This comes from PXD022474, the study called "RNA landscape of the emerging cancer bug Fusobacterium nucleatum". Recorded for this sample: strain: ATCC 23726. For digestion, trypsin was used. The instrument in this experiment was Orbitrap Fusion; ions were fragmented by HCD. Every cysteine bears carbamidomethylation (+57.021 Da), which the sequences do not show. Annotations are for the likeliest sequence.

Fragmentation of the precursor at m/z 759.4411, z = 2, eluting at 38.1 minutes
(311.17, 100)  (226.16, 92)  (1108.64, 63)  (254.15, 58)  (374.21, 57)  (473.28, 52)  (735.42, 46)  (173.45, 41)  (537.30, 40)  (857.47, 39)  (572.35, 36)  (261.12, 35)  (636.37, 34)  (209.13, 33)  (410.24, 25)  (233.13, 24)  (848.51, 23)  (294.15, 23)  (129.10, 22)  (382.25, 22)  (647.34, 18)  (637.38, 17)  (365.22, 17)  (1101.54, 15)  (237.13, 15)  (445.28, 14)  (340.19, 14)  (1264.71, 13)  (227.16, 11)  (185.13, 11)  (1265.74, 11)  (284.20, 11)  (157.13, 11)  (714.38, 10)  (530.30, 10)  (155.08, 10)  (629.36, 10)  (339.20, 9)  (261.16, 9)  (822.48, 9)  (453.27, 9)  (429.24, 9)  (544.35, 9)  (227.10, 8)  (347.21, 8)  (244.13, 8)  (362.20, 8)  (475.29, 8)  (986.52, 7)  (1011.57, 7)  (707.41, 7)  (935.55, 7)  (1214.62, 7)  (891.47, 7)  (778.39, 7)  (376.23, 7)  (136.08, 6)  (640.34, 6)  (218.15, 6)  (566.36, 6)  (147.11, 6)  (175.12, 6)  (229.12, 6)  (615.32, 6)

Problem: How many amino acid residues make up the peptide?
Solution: Length: 13 residues.

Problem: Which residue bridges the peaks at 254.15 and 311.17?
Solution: Here the gap is 57.02, a match for glycine (G) with its residue mass of 57.02.

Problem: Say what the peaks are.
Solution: 129.10 = y1-18, 136.08 = immonium Y, 147.11 = y1, 155.08 = b1, 226.16 = a2, 233.13 = internal PY-28, 237.13 = b2-17, 244.13 = y2-17, 254.15 = b2, 261.12 = internal PY, 294.15 = b3-17, 311.17 = b3, 362.20 = internal VVY, 382.25 = a4, 410.24 = b4, 473.28 = internal VPYI, 475.29 = internal YIVV, 537.30 = y4, 572.35 = internal PYIVV, 636.37 = y5, 848.51 = y7, 1011.57 = y8, 1108.64 = y9, 1264.71 = y11

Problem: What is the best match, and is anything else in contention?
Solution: [Delta:H(2)C(2)]-QVGVPYIVVYLNK (0.90)

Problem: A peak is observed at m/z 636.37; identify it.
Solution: Peak m/z 636.37 -> y5: the last 5 residues (VYLNK), charge 1+.

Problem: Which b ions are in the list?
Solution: b1, b2, b3 and b4.

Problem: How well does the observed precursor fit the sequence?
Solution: theoretical_mz=759.4400; error=+1.5 ppm.